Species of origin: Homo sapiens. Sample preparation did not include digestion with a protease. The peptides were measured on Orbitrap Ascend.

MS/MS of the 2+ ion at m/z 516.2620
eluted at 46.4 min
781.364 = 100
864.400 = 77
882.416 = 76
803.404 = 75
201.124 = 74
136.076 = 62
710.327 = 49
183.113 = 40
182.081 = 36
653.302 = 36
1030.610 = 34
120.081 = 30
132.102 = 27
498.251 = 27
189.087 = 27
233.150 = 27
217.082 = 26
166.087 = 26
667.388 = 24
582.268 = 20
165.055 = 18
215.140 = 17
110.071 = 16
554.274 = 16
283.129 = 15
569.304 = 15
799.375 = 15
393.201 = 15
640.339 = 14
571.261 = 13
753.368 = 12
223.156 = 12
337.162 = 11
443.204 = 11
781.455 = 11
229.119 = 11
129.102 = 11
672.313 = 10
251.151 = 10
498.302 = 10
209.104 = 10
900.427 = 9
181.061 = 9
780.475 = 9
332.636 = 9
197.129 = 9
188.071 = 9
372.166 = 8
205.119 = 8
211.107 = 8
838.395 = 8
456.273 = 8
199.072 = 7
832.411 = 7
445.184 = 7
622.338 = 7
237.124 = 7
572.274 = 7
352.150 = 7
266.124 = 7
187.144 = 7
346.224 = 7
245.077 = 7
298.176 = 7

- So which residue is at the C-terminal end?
  Leucine or isoleucine, L/I.

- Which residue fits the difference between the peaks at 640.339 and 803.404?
  The gap is 163.065, which matches tyrosine (Y), residue mass 163.063.

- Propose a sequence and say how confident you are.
  EVYAHAGATL - 0.99

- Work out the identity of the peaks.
  132.102 = y1; 233.150 = y2; 569.304 = y6; 640.339 = y7; 803.404 = y8; 229.119 = b2; 799.375 = b8; 900.427 = b9; 215.140 = y2-H2O; 622.338 = y7-H2O; 393.201 = y8-H2O++; 211.107 = b2-H2O; 582.268 = b5-H2O; 653.302 = b6-H2O; 710.327 = b7-H2O; 781.364 = b8-H2O; 882.416 = b9-H2O; 201.124 = a2; 209.104 = internal AH; 266.124 = internal HAG; 337.162 = internal AHAG; 372.166 = internal YAH; 443.204 = internal YAHA; 110.071 = imm(H); 136.076 = imm(Y)

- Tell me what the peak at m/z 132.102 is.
  The peak at m/z 132.102 belongs to y1, i.e. the last residue (L), charge 1+.